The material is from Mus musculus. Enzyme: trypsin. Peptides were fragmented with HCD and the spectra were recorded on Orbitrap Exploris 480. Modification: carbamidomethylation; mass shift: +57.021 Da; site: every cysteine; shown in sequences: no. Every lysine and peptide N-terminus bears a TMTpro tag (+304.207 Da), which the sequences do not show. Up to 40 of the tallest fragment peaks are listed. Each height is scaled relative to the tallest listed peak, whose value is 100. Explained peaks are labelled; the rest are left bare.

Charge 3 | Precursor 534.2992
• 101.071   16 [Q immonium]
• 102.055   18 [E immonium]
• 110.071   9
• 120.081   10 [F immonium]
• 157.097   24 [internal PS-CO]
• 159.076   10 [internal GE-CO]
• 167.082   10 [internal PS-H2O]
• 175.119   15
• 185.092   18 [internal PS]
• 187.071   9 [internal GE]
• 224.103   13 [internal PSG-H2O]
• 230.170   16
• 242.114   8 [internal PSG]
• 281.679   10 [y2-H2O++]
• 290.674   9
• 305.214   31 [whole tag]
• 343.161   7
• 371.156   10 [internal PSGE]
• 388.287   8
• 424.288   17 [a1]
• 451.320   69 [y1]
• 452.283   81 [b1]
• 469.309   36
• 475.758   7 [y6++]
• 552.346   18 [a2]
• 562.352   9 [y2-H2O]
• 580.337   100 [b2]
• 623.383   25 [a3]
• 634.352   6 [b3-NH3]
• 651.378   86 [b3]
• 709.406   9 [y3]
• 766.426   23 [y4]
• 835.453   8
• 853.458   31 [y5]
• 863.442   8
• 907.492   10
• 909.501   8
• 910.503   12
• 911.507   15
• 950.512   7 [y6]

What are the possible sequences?
1. FQAPSGEEK (confidence 0.99)

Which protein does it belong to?
Pleckstrin homology domain-containing family O member 2 (Plekho2, Q8K124), residues 100 to 108.

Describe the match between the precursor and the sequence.
Against the calculated m/z of 534.2991, the error is +0.3 ppm.

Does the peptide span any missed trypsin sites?
Zero.

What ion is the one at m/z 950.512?
m/z 950.512 is assigned as y6, that is, the last 6 residues (PSGEEK), charge 1+.